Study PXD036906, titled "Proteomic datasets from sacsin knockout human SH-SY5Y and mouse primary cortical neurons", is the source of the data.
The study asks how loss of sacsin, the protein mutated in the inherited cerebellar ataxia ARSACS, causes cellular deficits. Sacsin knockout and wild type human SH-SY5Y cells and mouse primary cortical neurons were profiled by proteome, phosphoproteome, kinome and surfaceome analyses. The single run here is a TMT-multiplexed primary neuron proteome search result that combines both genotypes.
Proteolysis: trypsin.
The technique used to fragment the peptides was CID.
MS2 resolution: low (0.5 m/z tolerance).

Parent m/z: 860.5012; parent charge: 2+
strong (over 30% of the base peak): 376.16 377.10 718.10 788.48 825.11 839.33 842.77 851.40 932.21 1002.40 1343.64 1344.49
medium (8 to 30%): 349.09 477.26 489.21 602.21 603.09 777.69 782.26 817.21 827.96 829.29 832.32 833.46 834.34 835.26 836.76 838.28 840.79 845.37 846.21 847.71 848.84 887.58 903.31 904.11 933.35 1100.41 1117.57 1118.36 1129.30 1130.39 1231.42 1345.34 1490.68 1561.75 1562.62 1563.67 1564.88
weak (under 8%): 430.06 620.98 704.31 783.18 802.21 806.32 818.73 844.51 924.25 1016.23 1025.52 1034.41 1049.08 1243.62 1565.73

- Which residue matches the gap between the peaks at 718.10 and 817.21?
  The gap is 99.11, which matches valine (V), residue mass 99.07.

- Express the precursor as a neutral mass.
  Multiplying (m/z − 1.00728) by 2 gives a neutral mass of 1718.988 Da.

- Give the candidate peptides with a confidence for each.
  1. [+229.1629]-FPEDVDSVIIK[+229.1629], 0.99

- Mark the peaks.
  a1+ at 349.09 | y1+ at 376.16 | y2+ at 489.21 | y3+ at 602.21 | b4+ at 718.10 | y5+ at 788.48 | b5+ at 817.21 | precursor-H2O++ at 851.40 | y6+ at 903.31 | b6+ at 932.21 | b6+ isotope at 933.35 | y7+ at 1002.40 | b8-H2O+ or y8-NH3+ at 1100.41 | y8+ at 1117.57 | b9+ at 1231.42 | y10+ at 1343.64

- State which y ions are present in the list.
  y1, y2, y3, y5, y6, y7, y8 and y10.

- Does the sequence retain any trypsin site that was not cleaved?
  The peptide contains none.